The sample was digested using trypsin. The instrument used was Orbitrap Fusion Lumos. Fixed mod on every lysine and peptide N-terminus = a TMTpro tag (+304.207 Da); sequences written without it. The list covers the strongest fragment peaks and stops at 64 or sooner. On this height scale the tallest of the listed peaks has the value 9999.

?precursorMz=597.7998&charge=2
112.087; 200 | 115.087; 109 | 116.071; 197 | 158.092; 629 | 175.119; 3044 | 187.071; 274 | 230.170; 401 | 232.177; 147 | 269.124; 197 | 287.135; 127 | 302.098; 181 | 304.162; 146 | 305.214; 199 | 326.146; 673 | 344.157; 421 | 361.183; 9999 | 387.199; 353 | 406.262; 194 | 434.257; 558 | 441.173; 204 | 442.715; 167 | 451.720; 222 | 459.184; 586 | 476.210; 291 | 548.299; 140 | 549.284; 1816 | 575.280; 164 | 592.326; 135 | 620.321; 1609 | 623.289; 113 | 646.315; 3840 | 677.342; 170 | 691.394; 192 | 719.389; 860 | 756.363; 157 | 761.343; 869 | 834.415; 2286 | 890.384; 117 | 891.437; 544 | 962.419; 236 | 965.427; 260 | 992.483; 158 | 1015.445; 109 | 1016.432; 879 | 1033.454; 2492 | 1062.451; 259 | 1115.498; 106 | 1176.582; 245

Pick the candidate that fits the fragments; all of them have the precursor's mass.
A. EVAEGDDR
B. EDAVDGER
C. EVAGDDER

Chosen: B (EDAVDGER). A count of matched b and y ions gives 3 for A, 13 for B and 5 for C.

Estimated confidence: 99%
Explained peaks: Imm-R-NH3 = 112.09, y1-NH3 = 158.09, y1 = 175.12, int DA = 187.07, y2-NH3 = 287.14, int DGE = 302.10, y2 = 304.16, tag ion = 305.21, y3-NH3 = 344.16, y3 = 361.18, a1 = 406.26, b1 = 434.26, y4-NH3 = 459.18, y4 = 476.21, b2 = 549.28, y5 = 575.28, a3 = 592.33, b3 = 620.32, y6 = 646.32, a4 = 691.39, b4 = 719.39, y7 = 761.34, b5 = 834.42, b6 = 891.44